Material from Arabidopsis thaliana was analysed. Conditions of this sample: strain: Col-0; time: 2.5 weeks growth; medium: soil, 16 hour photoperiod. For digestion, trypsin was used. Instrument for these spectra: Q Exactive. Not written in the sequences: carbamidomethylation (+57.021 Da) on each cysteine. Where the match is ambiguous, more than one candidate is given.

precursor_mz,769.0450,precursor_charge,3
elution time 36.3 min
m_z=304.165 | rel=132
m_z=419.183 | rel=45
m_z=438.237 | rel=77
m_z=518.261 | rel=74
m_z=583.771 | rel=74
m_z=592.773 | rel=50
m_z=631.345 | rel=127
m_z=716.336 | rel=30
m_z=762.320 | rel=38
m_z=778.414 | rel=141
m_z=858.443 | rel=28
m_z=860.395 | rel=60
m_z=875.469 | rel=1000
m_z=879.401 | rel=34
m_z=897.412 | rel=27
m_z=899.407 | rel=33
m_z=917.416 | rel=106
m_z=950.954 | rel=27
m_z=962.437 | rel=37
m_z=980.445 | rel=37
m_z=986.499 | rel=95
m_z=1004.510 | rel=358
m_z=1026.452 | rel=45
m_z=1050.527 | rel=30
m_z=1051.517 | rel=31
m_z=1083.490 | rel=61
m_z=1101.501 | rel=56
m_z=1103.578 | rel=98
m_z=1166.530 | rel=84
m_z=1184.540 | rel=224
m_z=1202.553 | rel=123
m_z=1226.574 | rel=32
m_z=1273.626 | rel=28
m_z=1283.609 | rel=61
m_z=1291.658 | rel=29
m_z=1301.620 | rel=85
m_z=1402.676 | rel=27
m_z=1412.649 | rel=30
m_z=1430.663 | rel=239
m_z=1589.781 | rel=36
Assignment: GFSISSHGSGPSTVEPFLVDER (prob. 0.99)
Modified residues: none
Formula: C101H153N27O35
Mass error: +4.7 ppm
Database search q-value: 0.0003
Measured neutral mass: 2304.113 Da
Order taken from the database: G1-I4, S5-H7, G8-S9, V19-D20, E21-R22
Labelled peaks: 875.469 is y7+ | 1004.510 is y8+ | 1430.663 is b15+ | 1184.540 is b13-H2O+ | 778.414 is y6+ | 304.165 is y2+ | 631.345 is y5+ | 1202.553 is b13+ | 917.416 is b10+ | 1103.578 is y9+ | 986.499 is y8-H2O+ | 1301.620 is b14+ | 438.237 is y7++ | 518.261 is y4+ | 1283.609 is b14-H2O+ | 1083.490 is b12-H2O+ | 860.395 is b9+ | 1101.501 is b12+ | 592.773 is b13-H2O++ | 1589.781 is y15+ | 899.407 is b10-H2O+ | 1412.649 is b15-H2O+ | 716.336 is b7+ | 1291.658 is y11+ | 858.443 is y7-NH3+ | 1273.626 is a14+ | 950.954 is y18++ | 1402.676 is a15+